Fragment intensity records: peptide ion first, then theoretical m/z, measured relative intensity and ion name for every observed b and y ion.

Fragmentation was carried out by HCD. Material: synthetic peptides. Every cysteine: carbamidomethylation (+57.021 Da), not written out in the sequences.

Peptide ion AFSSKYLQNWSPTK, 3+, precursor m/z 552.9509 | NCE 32
147.113 = 100 y1
219.113 = 36 b2
345.213 = 46 y3
432.245 = 39 y4
487.259 = 19 y8++
618.325 = 15 y5
676.354 = 18 y11++
719.870 = 34 y12++
732.367 = 30 y6
755.870 = 14 b13++
793.404 = 14 y13++
860.426 = 21 y7
925.478 = 14 b8
973.510 = 28 y8
1136.573 = 14 y9

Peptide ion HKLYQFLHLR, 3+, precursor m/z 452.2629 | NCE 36
175.119 = 100 y1
213.135 = 24 y3++
266.161 = 16 b2
288.203 = 36 y2
379.245 = 6 b3
425.262 = 89 y3
538.346 = 57 y4
685.414 = 54 y5
813.473 = 18 y6
976.536 = 22 y7

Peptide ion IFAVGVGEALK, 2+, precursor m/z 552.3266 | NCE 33
147.113 = 7 y1
260.197 = 5 y2
261.160 = 76 b2
331.234 = 10 y3
332.197 = 47 b3
386.732 = 3 y8++
431.265 = 2 b4
460.277 = 4 y4
488.287 = 1 b5
517.298 = 21 y5
616.366 = 10 y6
673.388 = 72 y7
772.456 = 41 y8
843.493 = 100 y9
990.562 = 23 y10